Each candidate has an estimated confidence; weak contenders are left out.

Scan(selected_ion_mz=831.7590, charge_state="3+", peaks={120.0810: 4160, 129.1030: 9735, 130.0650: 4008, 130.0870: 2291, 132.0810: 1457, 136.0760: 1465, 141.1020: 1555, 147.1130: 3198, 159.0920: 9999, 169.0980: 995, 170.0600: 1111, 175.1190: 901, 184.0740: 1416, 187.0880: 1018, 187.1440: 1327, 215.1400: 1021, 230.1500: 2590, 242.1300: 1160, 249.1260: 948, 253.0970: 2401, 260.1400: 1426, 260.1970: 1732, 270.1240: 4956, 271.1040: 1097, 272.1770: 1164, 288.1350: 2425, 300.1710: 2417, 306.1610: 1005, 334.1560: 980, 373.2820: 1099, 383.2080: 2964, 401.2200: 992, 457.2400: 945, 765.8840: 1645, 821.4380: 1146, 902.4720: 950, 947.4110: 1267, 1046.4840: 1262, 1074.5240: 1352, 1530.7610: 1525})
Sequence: WTLWFTKPSSGKGDNWNDLLK
Confidence: 90%
Modifications: none
Calculated mass: 2492.2488 Da
Precursor error: +2.5 ppm
Matched intensity: 74%
Cleavages seen: 8 of 20
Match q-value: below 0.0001
Matched peaks:
  147.1130 y1
  260.1970 y2
  373.2820 y3
  187.1440 y3²⁺
  902.4720 y7
  1074.5240 y9
  1530.7610 y14
  765.8840 y14²⁺
  288.1350 b2
  401.2200 b3
  129.1030 y1-H2O
  130.0870 y1-NH3
  270.1240 b2-H2O
  383.2080 b3-H2O
  260.1400 a2
  215.1400 TL internal
  230.1500 TK internal
  249.1260 FT internal
  272.1770 LW-CO internal
  300.1710 LW internal
  306.1610 WF-CO internal
  334.1560 WF internal
  457.2400 PSSGK internal
  120.0810 immonium F
  159.0920 immonium W

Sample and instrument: Sampled organism(s): Neurospora crassa. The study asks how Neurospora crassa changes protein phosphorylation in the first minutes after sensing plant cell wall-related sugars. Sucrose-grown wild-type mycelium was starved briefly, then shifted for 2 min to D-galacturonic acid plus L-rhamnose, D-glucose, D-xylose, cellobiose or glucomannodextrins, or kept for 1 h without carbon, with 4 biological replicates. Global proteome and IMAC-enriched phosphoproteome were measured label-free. Sample details: strain: FGSC 2489; genotype: wild type; medium: Vogel's salts, pre-grown on 2% sucrose; treatment: D-galacturonic acid + L-rhamnose; dose: 1 mM each; time: 2 minute. Digest: trypsin. Instrument used: Q Exactive.